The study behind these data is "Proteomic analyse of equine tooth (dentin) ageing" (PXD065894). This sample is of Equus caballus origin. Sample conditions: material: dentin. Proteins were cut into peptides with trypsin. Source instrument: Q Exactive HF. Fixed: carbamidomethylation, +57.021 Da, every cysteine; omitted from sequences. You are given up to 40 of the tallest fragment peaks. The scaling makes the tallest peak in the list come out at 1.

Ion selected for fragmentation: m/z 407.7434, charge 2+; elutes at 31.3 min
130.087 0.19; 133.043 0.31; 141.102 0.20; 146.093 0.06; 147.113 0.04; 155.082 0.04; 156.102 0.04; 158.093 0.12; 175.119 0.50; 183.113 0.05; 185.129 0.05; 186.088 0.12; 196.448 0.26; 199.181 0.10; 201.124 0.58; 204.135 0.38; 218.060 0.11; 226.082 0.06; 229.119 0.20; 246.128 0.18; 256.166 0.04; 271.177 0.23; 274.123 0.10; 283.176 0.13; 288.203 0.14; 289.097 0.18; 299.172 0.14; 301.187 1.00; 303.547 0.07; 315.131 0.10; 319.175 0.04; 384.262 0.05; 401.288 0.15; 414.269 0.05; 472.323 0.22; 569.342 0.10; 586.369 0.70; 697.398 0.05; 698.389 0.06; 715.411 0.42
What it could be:
1. VENALIR - 0.99
Modified residues: none; Calculated monoisotopic mass: 813.4709 Da; Mass error: +1.7 ppm; Bond coverage: 6 of 6; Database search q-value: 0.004; Source protein: Vitamin K-dependent protein S (PROS1, A0A3Q2HAN3); Position in protein: 671-677; Precursor neutral mass: 813.472 Da; Order not fixed by the main ion series: none
Annotation: 158.093 (y1-NH3), 175.119 (y1), 185.129 (int(AL)), 186.088 (int(NA)), 201.124 (a2), 229.119 (b2), 271.177 (y2-NH3), 288.203 (y2), 299.172 (int(NAL)), 315.131 (int(ENA)), 384.262 (y3-NH3), 401.288 (y3), 472.323 (y4), 569.342 (y5-NH3), 586.369 (y5), 697.398 (y6-H2O), 698.389 (y6-NH3), 715.411 (y6)